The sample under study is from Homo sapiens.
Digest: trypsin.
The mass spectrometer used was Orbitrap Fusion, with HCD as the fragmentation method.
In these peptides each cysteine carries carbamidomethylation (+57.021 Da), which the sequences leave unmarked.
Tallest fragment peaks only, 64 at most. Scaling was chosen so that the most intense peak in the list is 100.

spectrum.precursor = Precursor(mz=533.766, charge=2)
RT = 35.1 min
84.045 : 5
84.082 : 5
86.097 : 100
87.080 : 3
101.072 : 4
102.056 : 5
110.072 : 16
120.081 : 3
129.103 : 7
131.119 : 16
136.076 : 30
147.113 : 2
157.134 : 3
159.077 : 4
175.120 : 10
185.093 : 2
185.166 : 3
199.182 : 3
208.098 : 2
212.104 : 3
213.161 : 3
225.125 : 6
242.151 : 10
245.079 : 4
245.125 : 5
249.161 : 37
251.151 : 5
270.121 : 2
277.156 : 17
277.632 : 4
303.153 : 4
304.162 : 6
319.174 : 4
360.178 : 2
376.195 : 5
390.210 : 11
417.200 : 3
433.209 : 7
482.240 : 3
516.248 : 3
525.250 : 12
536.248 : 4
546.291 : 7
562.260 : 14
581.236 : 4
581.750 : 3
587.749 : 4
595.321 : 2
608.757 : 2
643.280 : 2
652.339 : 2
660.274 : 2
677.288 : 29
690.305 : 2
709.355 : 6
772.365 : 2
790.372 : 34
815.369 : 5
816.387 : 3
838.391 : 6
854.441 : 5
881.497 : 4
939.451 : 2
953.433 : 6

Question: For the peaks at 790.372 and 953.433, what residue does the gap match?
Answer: That is a gap of 163.061, so it matches tyrosine (Y) (residue mass 163.063).

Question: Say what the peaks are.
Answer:
mz,ion
86.10,imm(L/I)
136.08,imm(Y)
159.08,internal GT
175.12,y1
249.16,a2
277.16,b2
390.21,y4
525.25,prec-NH3^2
562.26,y6
677.29,y7
772.37,y8-H2O
790.37,y8
953.43,y9

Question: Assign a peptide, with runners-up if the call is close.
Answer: IYLN[+0.9840]GDGTGR, 99%

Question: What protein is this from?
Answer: TNF receptor-associated factor 2 (TRAF2, Q12933), residues 394 to 403.